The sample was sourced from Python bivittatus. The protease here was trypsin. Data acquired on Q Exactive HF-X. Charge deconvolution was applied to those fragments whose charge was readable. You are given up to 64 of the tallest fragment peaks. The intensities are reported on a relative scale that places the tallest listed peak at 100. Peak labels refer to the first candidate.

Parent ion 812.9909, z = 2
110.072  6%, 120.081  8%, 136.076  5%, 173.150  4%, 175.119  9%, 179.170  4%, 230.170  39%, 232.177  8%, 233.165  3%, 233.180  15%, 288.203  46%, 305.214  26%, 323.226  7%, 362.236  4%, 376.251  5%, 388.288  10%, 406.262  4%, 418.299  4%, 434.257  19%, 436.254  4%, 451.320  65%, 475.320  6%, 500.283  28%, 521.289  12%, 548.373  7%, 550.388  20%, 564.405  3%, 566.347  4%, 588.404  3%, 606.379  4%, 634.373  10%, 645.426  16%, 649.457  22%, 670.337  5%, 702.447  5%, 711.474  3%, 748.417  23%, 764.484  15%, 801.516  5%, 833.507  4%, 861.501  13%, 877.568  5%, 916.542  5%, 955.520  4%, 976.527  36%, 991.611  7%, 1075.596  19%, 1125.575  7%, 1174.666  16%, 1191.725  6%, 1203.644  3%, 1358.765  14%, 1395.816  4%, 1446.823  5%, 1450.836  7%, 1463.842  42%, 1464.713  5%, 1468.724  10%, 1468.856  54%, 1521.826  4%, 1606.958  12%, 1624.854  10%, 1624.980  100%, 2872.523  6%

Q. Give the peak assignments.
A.
305.21 → intact tag
406.26 → a1
434.26 → b1
451.32 → y1
521.29 → b2
550.39 → y2
606.38 → a3
634.37 → b3
649.46 → y3
748.42 → b4
764.48 → y4
833.51 → a5
861.50 → b5
877.57 → y5
976.53 → b6
991.61 → y6
1075.60 → b7
1174.67 → b8
1191.73 → y8
1624.98 → precursor

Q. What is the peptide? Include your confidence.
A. [TMTpro]-ESLNIDVVK[TMTpro] (confidence 99%)

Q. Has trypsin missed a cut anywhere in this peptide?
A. No missed sites.

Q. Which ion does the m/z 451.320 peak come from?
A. m/z 451.320 = y1; the last residue (K), charge 1+.

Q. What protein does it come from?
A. Kinesin light chain (KLC1, A0A9F3QRB6), residues 525 to 533.

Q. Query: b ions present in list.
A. b1, b2, b3, b4, b5, b6, b7 and b8.